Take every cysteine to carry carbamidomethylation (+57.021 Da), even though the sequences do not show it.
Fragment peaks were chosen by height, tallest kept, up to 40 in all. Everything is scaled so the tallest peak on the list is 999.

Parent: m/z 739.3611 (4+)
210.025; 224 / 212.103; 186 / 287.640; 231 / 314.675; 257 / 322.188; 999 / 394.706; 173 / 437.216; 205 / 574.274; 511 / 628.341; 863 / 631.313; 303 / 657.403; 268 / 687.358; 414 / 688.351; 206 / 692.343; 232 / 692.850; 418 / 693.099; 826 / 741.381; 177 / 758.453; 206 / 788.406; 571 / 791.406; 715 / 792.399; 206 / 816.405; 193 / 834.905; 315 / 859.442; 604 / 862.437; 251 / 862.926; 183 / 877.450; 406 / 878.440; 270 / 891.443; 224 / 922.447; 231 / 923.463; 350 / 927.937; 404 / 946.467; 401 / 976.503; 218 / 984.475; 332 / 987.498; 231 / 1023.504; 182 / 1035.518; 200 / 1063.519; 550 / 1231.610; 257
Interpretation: [+42.0106]-GEAGERGPPGLPAHLDEELQATLHDFR
Conf.: fairly high
Modified residues: acetylation on the N-terminus
Elemental formula: C128H196N38O43
Calculated monoisotopic mass: 2953.4318 Da
Error: -5.6 ppm
Intensity explained: 47%
From protein: Pulmonary surfactant-associated protein A2 (SFTPA2, Q8IWL1)
Taxon: Homo sapiens
Order taken from the database: G1-L11, P12-A13, H14-L15, D16-E18, F26-R27
Annotation:
210.025; 224 [?] / 212.103; 186 [?] / 287.640; 231 [y4^2+] / 314.675; 257 [?] / 322.188; 999 [y2] / 394.706; 173 [y6^2+] / 437.216; 205 [y3] / 574.274; 511 [y4] / 628.341; 863 [?] / 631.313; 303 [y16^3+] / 657.403; 268 [?] / 687.358; 414 [y5] / 688.351; 206 [?] / 692.343; 232 [?] / 692.850; 418 [?] / 693.099; 826 [?] / 741.381; 177 [b15^2+] / 758.453; 206 [?] / 788.406; 571 [y6] / 791.406; 715 [?] / 792.399; 206 [?] / 816.405; 193 [?] / 834.905; 315 [?] / 859.442; 604 [y7] / 862.437; 251 [?] / 862.926; 183 [?] / 877.450; 406 [?] / 878.440; 270 [?] / 891.443; 224 [?] / 922.447; 231 [?] / 923.463; 350 [?] / 927.937; 404 [b18^2+] / 946.467; 401 [y16^2+] / 976.503; 218 [?] / 984.475; 332 [b19^2+] / 987.498; 231 [y8] / 1023.504; 182 [?] / 1035.518; 200 [a11] / 1063.519; 550 [b11] / 1231.610; 257 [b13]

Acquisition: The sample analysed here came from Homo sapiens. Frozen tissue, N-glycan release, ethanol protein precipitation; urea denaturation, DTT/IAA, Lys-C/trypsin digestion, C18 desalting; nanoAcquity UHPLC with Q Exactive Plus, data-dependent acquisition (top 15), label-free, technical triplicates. Conditions of this sample: material: lung tissue; clinical group: lung adenocarcinoma tumor; method: nanoLC-MS/MS, Q Exactive Plus, data-dependent, label-free. Cleavage enzyme: trypsin. Method used for fragmentation: HCD.